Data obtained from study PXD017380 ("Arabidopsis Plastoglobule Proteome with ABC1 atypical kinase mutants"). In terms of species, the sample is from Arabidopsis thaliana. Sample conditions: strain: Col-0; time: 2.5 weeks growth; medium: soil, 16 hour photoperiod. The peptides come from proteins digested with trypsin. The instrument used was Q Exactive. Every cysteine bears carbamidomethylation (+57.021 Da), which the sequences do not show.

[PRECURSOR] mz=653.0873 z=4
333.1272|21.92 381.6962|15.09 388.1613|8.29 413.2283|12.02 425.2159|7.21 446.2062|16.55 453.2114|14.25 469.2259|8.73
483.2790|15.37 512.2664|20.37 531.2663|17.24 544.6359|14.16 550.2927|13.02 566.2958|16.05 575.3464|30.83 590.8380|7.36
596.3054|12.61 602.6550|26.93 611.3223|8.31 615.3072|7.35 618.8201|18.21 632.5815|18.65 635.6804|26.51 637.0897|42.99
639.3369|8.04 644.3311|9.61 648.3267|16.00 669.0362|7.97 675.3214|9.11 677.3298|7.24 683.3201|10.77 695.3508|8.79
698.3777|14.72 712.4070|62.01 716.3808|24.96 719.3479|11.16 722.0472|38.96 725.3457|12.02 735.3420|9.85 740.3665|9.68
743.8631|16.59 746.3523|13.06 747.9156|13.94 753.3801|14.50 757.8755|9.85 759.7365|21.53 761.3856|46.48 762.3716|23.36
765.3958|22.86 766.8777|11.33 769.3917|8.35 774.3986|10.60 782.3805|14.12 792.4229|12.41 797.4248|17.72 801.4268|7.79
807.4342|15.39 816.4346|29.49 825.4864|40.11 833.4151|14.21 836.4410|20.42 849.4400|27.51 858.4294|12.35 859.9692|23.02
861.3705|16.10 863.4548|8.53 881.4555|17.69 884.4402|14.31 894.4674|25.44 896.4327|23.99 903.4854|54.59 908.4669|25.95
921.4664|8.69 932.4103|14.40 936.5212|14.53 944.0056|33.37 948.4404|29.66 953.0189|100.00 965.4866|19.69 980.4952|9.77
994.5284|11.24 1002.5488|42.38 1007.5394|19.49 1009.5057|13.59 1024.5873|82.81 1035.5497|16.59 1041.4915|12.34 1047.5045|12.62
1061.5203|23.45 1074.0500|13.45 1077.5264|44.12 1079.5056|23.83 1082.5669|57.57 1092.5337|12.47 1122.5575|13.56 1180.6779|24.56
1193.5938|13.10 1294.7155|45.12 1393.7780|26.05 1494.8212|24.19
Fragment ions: y5 575.3464, y6 712.4070, y7 825.4864, y9 1024.5873, y11 1180.6779, y11++ 590.8380, y12 1294.7155, y13 1393.7780, y14 1494.8212, y14++ 747.9156, y15++ 816.4346, y15+++ 544.6359, y16++ 859.9692, y17++ 903.4854, y17+++ 602.6550, y18++ 953.0189, y18+++ 635.6804, y19++ 1002.5488, y20++ 1082.5669, y20+++ 722.0472, y21+++ 759.7365, b3 333.1272, b4 446.2062, b20++ 1061.5203, b21+++ 746.3523, y8-NH3 936.5212, y9-NH3 1007.5394, y12-NH3++ 639.3369, y15-H2O++ 807.4342, y17-H2O++ 894.4674, y18-H2O++ 944.0056, y20-NH3++ 1074.0500, b14-NH3++ 735.3420, p-CH4SO++++ 637.0897, int. SHTV 425.2159, int. LHSD 453.2114
Likeliest peptide: M(ox)ANLCVVSSHTVNGVAQLHSDILK, 99%
Modifications: oxidation on M1
Monoisotopic mass: 2608.3101 Da
Precursor mass error: +3.8 ppm
Explained intensity: 52%
Bond coverage: 17 of 23
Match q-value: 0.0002
Measured neutral mass: 2608.320 Da
Order not shown by the fragments: M1-N3, G14-V15, A16-Q17, I22-K24